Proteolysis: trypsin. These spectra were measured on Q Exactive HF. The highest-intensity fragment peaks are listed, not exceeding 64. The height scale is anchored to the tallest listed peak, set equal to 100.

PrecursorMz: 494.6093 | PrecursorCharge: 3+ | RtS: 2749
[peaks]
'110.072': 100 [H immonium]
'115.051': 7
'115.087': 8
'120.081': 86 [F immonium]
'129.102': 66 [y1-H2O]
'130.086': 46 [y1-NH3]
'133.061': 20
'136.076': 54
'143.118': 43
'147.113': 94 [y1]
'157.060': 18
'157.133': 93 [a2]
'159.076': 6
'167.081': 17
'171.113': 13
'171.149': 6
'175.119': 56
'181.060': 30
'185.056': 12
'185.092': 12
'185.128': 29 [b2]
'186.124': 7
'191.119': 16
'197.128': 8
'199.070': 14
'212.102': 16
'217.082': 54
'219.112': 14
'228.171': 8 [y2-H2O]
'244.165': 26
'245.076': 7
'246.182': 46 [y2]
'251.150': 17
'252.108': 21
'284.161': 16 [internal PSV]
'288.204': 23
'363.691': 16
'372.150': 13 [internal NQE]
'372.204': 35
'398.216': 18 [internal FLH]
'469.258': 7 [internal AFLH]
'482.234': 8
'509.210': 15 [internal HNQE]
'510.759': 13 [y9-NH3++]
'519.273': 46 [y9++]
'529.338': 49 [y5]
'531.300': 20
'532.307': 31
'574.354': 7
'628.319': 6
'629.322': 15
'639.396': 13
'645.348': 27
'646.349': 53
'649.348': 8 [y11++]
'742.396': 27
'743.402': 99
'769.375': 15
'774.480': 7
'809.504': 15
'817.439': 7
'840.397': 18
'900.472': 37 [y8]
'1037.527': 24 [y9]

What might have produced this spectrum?
1. LAFLHNQEPSVVK (confidence 99%)